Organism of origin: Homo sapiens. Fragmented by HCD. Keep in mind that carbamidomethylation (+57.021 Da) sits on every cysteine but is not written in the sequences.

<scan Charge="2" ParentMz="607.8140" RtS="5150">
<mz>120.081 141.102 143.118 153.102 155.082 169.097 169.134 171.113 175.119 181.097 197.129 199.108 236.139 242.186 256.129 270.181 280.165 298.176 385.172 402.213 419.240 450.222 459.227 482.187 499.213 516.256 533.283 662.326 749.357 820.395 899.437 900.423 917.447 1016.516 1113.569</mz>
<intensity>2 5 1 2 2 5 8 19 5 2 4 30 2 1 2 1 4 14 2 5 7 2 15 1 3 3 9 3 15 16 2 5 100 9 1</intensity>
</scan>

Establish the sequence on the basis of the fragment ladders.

For precursor m/z 607.8140 and charge 2+: neutral mass 1213.613 Da.

Start at 19.018 (water plus a proton) and follow the y series from the C-terminus:
y1 175.119: +156.101 = R
y3 419.240: +244.121 = a gap, perhaps F + P, or L/I + M
y4 533.283: +114.043 = N
y5 662.326: +129.043 = E
y6 749.357: +87.031 = S
y7 820.395: +71.038 = A
y8 917.447: +97.052 = P
y9 1016.516: +99.069 = V
y10 1113.569: +97.053 = P
The whole peptide (MH+) lies 101.05 above the last y ion, matching T

Here is the b series, read from the N-terminus and starting from a proton (1.007):
b2 199.108: +198.101 = a gap, perhaps P + T
b3 298.176: +99.068 = V

Result: TPVPASEN<244.121>R, incomplete where a mass is shown.

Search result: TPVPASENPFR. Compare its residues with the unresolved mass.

244.121: PF, 244.121 by calculation
Whole peptide: calculated 1213.609 Da, measured 1213.613.

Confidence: very strong, 99%
Peaks accounted for: {"120.081": "imm. F", "141.102": "internal PA-CO", "169.097": "internal PA", "169.134": "internal PV-CO", "171.113": "a2", "175.119": "y1", "181.097": "b2-H2O", "197.129": "internal PV", "199.108": "b2", "256.129": "internal PAS", "270.181": "a3", "280.165": "b3-H2O", "298.176": "b3", "385.172": "internal PASE", "402.213": "y3-NH3", "419.240": "y3", "450.222": "y8-H2O²⁺", "459.227": "y8²⁺", "499.213": "internal PASEN", "516.256": "y4-NH3", "533.283": "y4", "662.326": "y5", "749.357": "y6", "820.395": "y7", "899.437": "y8-H2O", "900.423": "y8-NH3", "917.447": "y8", "1016.516": "y9", "1113.569": "y10"}